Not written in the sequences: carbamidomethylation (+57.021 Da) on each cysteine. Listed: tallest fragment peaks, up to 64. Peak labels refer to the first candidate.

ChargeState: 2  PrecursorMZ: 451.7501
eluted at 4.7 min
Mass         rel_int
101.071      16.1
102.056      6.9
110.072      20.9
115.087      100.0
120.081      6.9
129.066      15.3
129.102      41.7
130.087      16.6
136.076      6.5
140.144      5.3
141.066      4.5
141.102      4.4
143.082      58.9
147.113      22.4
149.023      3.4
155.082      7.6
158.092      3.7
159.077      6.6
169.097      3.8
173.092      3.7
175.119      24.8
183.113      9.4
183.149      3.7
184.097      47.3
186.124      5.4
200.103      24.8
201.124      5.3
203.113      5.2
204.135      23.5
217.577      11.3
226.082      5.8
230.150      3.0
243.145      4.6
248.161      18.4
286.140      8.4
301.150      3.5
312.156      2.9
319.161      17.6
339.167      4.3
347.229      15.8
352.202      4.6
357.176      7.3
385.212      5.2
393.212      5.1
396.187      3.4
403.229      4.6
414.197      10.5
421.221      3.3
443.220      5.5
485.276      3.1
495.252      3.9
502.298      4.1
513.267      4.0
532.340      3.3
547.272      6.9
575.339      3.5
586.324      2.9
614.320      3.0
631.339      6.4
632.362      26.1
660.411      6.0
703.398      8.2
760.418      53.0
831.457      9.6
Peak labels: 147.113 (y(1) +K), 248.161 (y(2) +T), 347.229 (y(3) +V), 575.339 (y(4) +K(succ)), 632.362 (y(5) +G), 703.398 (y(6) +A), 352.202 (y(6)^2), 760.418 (y(7) +G), 831.457 (y(8) +A), 143.082 (b(2) +AA), 200.103 (b(3) +G), 129.102 (y(1)-H2O), 130.087 (y(1)-NH3), 230.150 (y(2)-H2O), 115.087 (a(2)), 101.071 (int(AG-CO)), 129.066 (int(AG)), 183.113 (int(VT-H2O)), 201.124 (int(VT)), 286.140 (int(GK(succ))), 357.176 (int(AGK(succ))), 414.197 (int(GAGK(succ)))
Rank 1: AAGAGK(succ)VTK, probability 99%
Formula: C38H67N11O14; Theoretical neutral mass: 901.4869 Da; Error: -1.4 ppm; Matched intensity: 60%; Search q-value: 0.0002; Protein: Elongation factor 1-alpha 1 (Eef1a1, P10126); Location: 445-453; Taxon: Mus musculus; Precursor neutral mass: 901.486 Da; Residues whose order the peaks leave open: none

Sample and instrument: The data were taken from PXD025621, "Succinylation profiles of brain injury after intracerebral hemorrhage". Sample organism: Mus musculus. Recorded for this sample: strain: C57BL/6; material: brain tissue; treatment: sham (saline injection); time: 3 days after surgery; extract: succinyllysine-enriched peptides. Protein cleavage by trypsin. Peptides were fragmented with HCD and the spectra were recorded on Q Exactive HF.